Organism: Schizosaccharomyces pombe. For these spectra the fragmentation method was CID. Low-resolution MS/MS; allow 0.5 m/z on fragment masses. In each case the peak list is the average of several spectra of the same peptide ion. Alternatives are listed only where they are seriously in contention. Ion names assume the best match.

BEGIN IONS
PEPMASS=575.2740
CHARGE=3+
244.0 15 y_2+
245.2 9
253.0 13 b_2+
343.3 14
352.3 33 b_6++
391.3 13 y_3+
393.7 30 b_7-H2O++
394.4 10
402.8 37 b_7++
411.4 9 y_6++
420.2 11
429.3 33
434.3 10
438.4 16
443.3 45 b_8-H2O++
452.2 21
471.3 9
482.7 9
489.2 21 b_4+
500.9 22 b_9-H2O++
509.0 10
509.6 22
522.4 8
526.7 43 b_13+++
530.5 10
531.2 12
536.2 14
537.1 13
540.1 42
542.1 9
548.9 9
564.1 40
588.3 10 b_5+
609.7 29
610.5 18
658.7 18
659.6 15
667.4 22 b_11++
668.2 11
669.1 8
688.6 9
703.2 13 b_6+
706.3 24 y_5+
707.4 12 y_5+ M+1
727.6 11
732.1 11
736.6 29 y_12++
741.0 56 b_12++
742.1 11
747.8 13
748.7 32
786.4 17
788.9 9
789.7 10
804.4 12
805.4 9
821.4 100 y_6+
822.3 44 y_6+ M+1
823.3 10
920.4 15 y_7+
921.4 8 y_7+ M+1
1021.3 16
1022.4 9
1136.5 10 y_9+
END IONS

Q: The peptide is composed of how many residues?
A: 14 residues long.

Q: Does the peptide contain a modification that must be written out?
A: No modifications to list.

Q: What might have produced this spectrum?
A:
* DHVHVDTVDEWFPK: 0.99

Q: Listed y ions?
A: y2, y3, y5, y6, y7, y9 and y12.